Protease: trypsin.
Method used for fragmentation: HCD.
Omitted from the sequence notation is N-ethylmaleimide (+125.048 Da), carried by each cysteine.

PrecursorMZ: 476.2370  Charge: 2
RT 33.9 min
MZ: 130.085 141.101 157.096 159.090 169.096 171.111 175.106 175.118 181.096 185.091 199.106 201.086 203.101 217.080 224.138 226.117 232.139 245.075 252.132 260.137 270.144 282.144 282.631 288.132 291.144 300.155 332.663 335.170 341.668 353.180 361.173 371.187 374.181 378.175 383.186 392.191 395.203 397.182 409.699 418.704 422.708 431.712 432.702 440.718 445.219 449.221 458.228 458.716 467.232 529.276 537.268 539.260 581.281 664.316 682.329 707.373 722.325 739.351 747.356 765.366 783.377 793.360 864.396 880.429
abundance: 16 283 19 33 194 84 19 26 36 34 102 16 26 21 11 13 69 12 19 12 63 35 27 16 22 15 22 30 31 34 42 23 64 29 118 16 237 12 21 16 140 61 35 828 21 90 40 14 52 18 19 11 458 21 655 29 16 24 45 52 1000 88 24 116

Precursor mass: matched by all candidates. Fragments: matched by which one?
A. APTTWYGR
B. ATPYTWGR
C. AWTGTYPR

Candidate A. Matched b and y ions stand at 14 for A, 8 for B and 3 for C.

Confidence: 0.99
Ions assigned: 783.377 -> y6+ | 440.718 -> y7++ | 682.329 -> y5+ | 581.281 -> y4+ | 141.101 -> a2+ | 395.203 -> y3+ | 169.096 -> b2+ | 383.186 -> y6-H2O++ | 880.429 -> y7+ | 199.106 -> int(PT) | 171.111 -> int(PT-CO) | 232.139 -> y2+ | 270.144 -> b3+ | 431.712 -> y7-H2O++ | 467.232 -> precursor-H2O++ | 765.366 -> y6-H2O+ | 181.096 -> int(PT-H2O) | 282.144 -> int(PTT-H2O) | 353.180 -> b4-H2O+ | 185.091 -> int(TT-H2O) | 159.090 -> imm. W | 341.668 -> y5++ | 378.175 -> y3-NH3+ | 282.631 -> y4-NH3++ | 175.118 -> y1+ | 203.101 -> int(TT) | 371.187 -> b4+ | 332.663 -> y5-H2O++ | 291.144 -> y4++ | 664.316 -> y5-H2O+ | 175.106 -> int(TT-CO) | 252.132 -> b3-H2O+ | 392.191 -> y6++ | 288.132 -> int(TW) | 300.155 -> int(PTT) | 260.137 -> int(TW-CO) | 539.260 -> b5-H2O+